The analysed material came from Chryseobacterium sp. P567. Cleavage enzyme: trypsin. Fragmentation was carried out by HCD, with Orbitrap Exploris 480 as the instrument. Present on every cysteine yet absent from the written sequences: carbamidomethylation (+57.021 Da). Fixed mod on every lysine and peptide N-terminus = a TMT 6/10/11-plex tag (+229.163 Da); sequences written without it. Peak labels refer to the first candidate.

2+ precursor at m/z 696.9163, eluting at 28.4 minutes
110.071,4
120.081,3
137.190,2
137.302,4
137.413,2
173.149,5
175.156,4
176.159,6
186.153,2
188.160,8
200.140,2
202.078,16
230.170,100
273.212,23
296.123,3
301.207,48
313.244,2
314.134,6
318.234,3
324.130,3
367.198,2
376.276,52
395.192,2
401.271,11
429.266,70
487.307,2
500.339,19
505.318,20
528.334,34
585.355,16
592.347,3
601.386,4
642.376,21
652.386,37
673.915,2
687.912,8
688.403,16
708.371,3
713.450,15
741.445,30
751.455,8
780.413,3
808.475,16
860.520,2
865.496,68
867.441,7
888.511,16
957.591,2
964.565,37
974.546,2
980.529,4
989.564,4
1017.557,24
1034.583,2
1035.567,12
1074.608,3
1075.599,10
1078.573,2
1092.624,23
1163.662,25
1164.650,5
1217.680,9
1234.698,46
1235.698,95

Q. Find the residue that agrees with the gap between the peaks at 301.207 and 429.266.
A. The gap is 128.059, which matches glutamine (Q), residue mass 128.059.

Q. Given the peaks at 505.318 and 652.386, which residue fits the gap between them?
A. It works out to 147.068, which fits phenylalanine (F) (residue mass 147.068).

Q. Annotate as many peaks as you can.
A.
- whole tag, 230.170
- b(2), 429.266
- y(6), 865.496
- y(1), 376.276
- b(1), 301.207
- y(3), 652.386
- y(7), 964.565
- b(3), 528.334
- b(6), 741.445
- b(8), 1017.557
- y(8), 1092.624
- a(1), 273.212
- b(5), 642.376
- y(2), 505.318
- a(3), 500.339
- b(4), 585.355
- y(5), 808.475
- b(7), 888.511
- parent-NH3 2+, 688.403
- a(6), 713.450
- a(2), 401.271
- y(8)-NH3, 1075.599
- y(4), 751.455
- parent-H2O 2+, 687.912
- a(8), 989.564
- y(8)-H2O, 1074.608
- imm. F, 120.081
- a(7), 860.520
- y(2)-H2O, 487.307

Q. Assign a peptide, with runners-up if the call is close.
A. AQVGGVFEK [0.99]

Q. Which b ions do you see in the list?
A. b1, b2, b3, b4, b5, b6, b7 and b8.

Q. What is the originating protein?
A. DEAD/DEAH box helicase (EU348_16960, A0A411DR08, Chryseobacterium indologenes), residues 379 to 387 (shared; other genes: 2).